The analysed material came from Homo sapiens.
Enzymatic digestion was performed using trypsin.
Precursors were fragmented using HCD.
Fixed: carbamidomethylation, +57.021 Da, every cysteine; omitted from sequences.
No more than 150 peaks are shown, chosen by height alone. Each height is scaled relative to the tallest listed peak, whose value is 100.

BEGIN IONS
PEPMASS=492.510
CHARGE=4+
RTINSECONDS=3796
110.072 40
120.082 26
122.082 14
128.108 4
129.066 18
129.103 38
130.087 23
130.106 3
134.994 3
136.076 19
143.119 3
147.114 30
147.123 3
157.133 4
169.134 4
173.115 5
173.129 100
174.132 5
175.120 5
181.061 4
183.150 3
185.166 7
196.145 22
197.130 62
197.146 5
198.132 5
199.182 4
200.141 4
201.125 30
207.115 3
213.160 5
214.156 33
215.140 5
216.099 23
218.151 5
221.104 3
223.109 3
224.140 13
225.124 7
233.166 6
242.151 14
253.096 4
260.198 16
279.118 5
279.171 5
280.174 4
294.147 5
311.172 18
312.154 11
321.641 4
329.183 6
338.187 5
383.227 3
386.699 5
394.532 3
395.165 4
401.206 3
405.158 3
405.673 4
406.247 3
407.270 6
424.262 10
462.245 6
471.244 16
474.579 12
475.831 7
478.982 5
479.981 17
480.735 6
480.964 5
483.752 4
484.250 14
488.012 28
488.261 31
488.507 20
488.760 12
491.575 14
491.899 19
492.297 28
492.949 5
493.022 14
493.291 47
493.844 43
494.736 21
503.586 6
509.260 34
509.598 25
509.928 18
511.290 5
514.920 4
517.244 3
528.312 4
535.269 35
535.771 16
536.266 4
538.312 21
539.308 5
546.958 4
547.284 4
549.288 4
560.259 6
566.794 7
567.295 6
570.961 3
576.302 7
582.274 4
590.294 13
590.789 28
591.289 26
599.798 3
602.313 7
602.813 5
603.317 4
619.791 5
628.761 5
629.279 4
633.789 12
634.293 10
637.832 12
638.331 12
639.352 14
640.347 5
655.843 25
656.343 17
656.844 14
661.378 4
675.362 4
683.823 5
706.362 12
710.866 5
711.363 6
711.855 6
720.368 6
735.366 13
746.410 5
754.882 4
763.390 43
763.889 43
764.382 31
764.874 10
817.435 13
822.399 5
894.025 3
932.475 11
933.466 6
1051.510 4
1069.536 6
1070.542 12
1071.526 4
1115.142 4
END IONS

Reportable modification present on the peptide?
None.

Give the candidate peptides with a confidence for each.
QISLSQLQHDAAHMFIK - fairly confident, 90%

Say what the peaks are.
110.072,immonium H
120.082,immonium F
129.103,y1-H2O
130.087,y1-NH3
130.106,y1-H2O isotope
147.114,y1
173.129,internal IS-CO
174.132,internal IS-CO isotope
201.125,internal IS
214.156,a2
216.099,internal SQ
224.140,b2-H2O
225.124,b2-NH3
242.151,b2
253.096,internal HD
260.198,y2
279.118,internal MF
311.172,b3-H2O
312.154,b3-NH3
329.183,b3
338.187,y5++
407.270,y3
424.262,b4-H2O
488.012,precursor-H2O++++
488.261,precursor-NH3++++
488.507,precursor-NH3++++ isotope
488.760,precursor-NH3++++ 2nd isotope
509.260,y13+++
509.598,y13+++ isotope
509.928,y13+++ 2nd isotope
511.290,b5-H2O
535.269,y9++
535.771,y9++ isotope
538.312,y4
546.958,y14+++
566.794,b10-H2O++
567.295,b10-H2O++ isotope
590.294,y10-H2O++
590.789,y10-NH3++
591.289,y10-NH3++ isotope
602.313,b11-H2O++
602.813,b11-H2O++ isotope
603.317,b11-H2O++ 2nd isotope
637.832,b12-H2O++
638.331,b12-H2O++ isotope
639.352,b6-H2O
655.843,y11++
656.343,y11++ isotope
656.844,y11++ 2nd isotope
675.362,y5
706.362,b13-H2O++
710.866,y12-H2O++
711.363,y12-NH3++
746.410,y6
754.882,y13-NH3++
763.390,y13++
763.889,y13++ isotope
817.435,y7
932.475,y8
1051.510,y9-H2O
1069.536,y9